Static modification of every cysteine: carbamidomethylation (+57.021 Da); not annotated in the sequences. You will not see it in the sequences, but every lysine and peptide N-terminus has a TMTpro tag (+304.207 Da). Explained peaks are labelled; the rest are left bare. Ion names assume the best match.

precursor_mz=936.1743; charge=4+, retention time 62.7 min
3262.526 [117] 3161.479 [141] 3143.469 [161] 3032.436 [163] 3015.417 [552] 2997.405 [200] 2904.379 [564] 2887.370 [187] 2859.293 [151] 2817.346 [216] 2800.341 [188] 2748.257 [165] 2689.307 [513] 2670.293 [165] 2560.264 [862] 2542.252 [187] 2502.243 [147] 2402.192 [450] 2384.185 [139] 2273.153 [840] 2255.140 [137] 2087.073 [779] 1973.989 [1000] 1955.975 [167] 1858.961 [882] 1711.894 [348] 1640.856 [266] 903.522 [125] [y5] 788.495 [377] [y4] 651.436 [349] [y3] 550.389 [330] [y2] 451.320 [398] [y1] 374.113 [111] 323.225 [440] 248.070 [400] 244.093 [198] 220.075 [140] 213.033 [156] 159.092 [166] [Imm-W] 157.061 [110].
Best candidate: SCSGSTEQSEEGTEWLDFASCGEDHTVK
Assignment confidence: low, 60%
Close rivals: none of these (low, 40%)

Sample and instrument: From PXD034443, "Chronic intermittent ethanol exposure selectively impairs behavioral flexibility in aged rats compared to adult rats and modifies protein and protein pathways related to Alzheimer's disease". The biological source of the sample is Rattus norvegicus. Sample conditions: material: hippocampus; time: young adult (8 weeks old at start); tmt mix: ethanol gavage and water gavage rats; fraction: 13. The digesting enzyme was trypsin. The instrument in this experiment was Q Exactive HF.